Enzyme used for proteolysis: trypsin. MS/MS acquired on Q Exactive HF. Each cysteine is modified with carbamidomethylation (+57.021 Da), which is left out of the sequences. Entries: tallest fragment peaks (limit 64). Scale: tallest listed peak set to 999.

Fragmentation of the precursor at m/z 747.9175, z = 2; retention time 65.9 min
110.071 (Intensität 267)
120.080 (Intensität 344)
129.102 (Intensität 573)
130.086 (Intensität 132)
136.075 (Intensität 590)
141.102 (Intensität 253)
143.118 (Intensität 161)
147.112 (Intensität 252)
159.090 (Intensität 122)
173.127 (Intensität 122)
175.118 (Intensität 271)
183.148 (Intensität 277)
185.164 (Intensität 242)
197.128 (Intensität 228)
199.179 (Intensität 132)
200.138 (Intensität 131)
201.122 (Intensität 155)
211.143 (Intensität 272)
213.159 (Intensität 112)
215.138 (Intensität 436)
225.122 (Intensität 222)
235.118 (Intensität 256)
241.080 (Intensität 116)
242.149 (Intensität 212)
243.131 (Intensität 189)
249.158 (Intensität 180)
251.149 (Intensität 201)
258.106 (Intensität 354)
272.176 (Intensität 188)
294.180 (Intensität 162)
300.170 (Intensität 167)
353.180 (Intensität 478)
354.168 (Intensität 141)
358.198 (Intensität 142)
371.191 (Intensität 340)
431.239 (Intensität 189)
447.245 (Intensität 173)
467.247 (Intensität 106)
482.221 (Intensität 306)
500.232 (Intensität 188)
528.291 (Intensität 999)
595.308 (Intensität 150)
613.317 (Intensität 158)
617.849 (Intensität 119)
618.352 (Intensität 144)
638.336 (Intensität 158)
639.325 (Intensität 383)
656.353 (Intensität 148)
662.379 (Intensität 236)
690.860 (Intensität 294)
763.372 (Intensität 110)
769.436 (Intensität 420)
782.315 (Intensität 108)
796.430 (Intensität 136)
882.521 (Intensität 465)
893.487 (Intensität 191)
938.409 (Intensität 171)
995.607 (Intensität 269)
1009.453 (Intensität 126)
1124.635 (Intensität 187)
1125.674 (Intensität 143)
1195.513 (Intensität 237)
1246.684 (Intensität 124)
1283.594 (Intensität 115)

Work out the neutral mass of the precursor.
1493.820 Da; that is (m/z − 1.00728) times 2.

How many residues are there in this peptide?
The peptide is 12 residues long.

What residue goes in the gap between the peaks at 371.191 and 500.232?
That is a gap of 129.041, so it matches glutamate (E) (residue mass 129.043).

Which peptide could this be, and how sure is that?
ELQELLIQPHFK
Conf.: 0.99

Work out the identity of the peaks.
147.112 (y1); 294.180 (y2); 431.239 (y3); 528.291 (y4); 656.353 (y5); 769.436 (y6); 882.521 (y7); 995.607 (y8); 1124.635 (y9); 243.131 (b2); 371.191 (b3); 500.232 (b4); 613.317 (b5); 129.102 (y1-H2O); 130.086 (y1-NH3); 639.325 (y5-NH3); 617.849 (y10-H2O 2+); 225.122 (b2-H2O); 353.180 (b3-H2O); 354.168 (b3-NH3); 482.221 (b4-H2O); 595.308 (b5-H2O); 215.138 (a2); 235.118 (int(PH)); 242.149 (int(LQ)); 258.106 (int(QE)); 110.071 (imm(H)); 120.080 (imm(F)); 618.352 (y10-H2O 2+ iso1)

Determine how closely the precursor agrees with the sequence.
Computed m/z 747.9194, giving -2.5 ppm error.

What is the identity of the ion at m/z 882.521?
The peak at m/z 882.521 is y7: the last 7 residues (LIQPHFK), charge 1+.